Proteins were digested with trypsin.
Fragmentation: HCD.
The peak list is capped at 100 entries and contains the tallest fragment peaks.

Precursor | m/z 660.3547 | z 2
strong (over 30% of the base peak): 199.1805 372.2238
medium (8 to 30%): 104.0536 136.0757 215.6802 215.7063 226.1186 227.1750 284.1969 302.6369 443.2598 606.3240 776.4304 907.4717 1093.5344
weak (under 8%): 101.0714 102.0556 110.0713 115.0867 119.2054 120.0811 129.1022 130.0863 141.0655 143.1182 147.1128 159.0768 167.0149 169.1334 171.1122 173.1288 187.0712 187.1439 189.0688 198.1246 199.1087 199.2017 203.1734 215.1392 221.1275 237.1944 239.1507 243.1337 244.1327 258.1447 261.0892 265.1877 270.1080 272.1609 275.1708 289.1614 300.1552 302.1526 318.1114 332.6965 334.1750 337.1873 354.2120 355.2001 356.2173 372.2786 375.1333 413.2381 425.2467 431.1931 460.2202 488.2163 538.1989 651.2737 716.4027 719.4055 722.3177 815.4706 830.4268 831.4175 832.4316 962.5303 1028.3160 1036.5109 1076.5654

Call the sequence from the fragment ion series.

The neutral mass of the precursor (m/z 660.3547, 2+) is 1318.695 Da.

Reading the y ions from the C-terminus, with water plus a proton (19.018) as the start:
y1 147.1128: +128.0950 = K
y2 275.1708: +128.0580 = Q
y3 372.2238: +97.0530 = P
y4 443.2598: +71.0360 = A
y5 606.3240: +163.0642 = Y
y6 719.4055: +113.0815 = L/I
y7 776.4304: +57.0249 = G
y8 907.4717: +131.0413 = M
y9 1036.5109: +129.0392 = E
y10 1093.5344: +57.0235 = G
From the final y ion to the whole peptide (MH+): 226.17 = a gap consistent with L/I + L/I

b ladder as read from the N-terminus, with a proton (1.007) as the base:
b2 227.1750: +226.1677 = a gap consistent with L/I + L/I
b3 284.1969: +57.0219 = G
b4 413.2381: +129.0412 = E

Together the steps give <gap 226.1677>GEMGLYAPQK, with each open stretch written as its mass. Leu and Ile weigh the same, so both are written L.

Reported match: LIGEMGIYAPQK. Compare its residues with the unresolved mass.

- LI: calculated 226.168, observed 226.1677
Total: 1318.696 Da calculated, 1318.695 Da from the precursor.

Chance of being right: 0.99
Assignments:
imm. Q: 101.0714
imm. E: 102.0556
imm. M: 104.0536
y1-H2O: 129.1022
y1-NH3: 130.0863
imm. Y: 136.0757
internal-IG-CO: 143.1182
y1: 147.1128
internal-GE-CO: 159.0768
internal-IG: 171.1122
internal-GE: 187.0712
internal-MG: 189.0688
internal-PQ-CO: 198.1246
a2: 199.1805
internal-PQ: 226.1186
b2: 227.1750
y2-NH3: 258.1447
internal-EM: 261.0892
y2: 275.1708
b3: 284.1969
internal-IGE: 300.1552
internal-MGI: 302.1526
internal-GEM: 318.1114
internal-GIY: 334.1750
y3-H2O: 354.2120
y3-NH3: 355.2001
y3: 372.2238
internal-GEMG: 375.1333
b4: 413.2381
y4-H2O: 425.2467
internal-IGEM: 431.1931
y4: 443.2598
internal-YAPQ: 460.2202
y5: 606.3240
y6: 719.4055
y7: 776.4304
y8: 907.4717
y9: 1036.5109
y10: 1093.5344